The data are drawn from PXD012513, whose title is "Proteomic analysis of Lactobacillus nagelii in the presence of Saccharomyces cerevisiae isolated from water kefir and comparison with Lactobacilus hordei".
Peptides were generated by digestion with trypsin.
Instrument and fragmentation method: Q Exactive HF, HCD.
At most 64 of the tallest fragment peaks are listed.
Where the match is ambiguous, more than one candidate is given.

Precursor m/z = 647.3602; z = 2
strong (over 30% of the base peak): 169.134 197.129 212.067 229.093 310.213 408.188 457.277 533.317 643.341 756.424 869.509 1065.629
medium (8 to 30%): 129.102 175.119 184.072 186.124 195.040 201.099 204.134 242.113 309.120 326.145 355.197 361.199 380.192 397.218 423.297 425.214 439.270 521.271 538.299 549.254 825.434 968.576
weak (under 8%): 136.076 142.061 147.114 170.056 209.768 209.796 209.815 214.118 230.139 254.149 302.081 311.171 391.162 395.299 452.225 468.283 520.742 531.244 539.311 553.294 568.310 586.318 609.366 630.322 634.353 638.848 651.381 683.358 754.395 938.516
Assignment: NNPVLLGEPGVGK
Posterior probability: 50%
Also possible: NNPVLIGEPGVGK (confidence 50%)
Annotated peaks (first sequence): 457.277 y5 | 643.341 y7 | 869.509 y9 | 756.424 y8 | 1065.629 y11 | 229.093 b2 | 169.134 int PV-CO | 197.129 int PV | 212.067 b2-NH3 | 533.317 y11^2+ | 408.188 b4-NH3 | 310.213 int PVL | 521.271 b5-NH3 | 204.134 y2 | 326.145 b3 | 425.214 b4 | 309.120 b3-NH3 | 397.218 a4 | 968.576 y10 | 186.124 y2-H2O | 538.299 b5 | 201.099 a2 | 129.102 y1-H2O | 423.297 int PVLL | 638.848 precursor-NH3^2+ | 568.310 y6-H2O | 214.118 int GVG | 586.318 y6 | 254.149 int PGV | 311.171 int NPV | 634.353 b6-NH3 | 147.114 y1 | 651.381 b6